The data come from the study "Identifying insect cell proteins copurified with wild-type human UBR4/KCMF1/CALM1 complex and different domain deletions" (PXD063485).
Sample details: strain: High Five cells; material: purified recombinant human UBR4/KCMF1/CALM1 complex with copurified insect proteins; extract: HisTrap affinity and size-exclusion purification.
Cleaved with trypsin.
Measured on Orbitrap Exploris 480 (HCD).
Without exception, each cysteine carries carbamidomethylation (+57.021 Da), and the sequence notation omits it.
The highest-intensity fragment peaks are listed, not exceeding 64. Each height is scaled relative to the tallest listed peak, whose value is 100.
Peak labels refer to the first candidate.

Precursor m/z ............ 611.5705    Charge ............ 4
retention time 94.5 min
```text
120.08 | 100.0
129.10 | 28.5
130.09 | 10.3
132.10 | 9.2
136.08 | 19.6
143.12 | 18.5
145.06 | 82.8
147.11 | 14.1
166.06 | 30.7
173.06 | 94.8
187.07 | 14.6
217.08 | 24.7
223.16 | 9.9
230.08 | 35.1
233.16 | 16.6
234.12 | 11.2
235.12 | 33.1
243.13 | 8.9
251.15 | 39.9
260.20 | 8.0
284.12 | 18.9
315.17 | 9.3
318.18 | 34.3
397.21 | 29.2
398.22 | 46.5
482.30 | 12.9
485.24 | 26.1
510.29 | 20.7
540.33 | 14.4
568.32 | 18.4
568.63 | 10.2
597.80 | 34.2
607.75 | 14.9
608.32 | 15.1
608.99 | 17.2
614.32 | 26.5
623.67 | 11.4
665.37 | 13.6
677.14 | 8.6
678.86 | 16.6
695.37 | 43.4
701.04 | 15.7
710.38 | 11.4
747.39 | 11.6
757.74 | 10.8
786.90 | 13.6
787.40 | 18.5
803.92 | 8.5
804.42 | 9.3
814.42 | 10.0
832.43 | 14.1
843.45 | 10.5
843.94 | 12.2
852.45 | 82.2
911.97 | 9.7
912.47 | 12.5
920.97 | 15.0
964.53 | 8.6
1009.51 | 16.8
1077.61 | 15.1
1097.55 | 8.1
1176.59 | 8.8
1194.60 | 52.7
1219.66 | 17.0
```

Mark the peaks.
y1 at 132.10, y4 at 485.24, y6 at 695.37, y7 at 832.43, y9 at 1097.55, y10 at 1194.60, y10^2 at 597.80, y14^2 at 803.92, y15^2 at 852.45, y15^3 at 568.63, y16^2 at 920.97, y16^3 at 614.32, y18^3 at 701.04, y20^3 at 757.74, b1 at 173.06, b2 at 230.08, y2-H2O at 243.13, y7-H2O at 814.42, y10-H2O at 1176.59, y15-H2O^2 at 843.45, y15-NH3^2 at 843.94, y16-H2O^2 at 911.97, a1 at 145.06, a3 at 315.17, internal GE at 187.07, internal SE at 217.08, internal IH-CO at 223.16, internal HP at 235.12, internal IH at 251.15, internal PGE at 284.12, internal GLF at 318.18, internal PGEL at 397.21, internal FIH at 398.22, internal PGELL at 510.29, internal PHQHPI at 710.38, immonium F at 120.08, y14^2 iso1 at 804.42, y16-H2O^2 iso1 at 912.47

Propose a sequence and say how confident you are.
[Carbamyl]-EGLFIHPGELLPHQHPIHSEL - 0.90

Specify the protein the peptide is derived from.
Stromal cell-derived factor 2 (LOC113492843, A0A7E5VDG0), residues 205 to 225.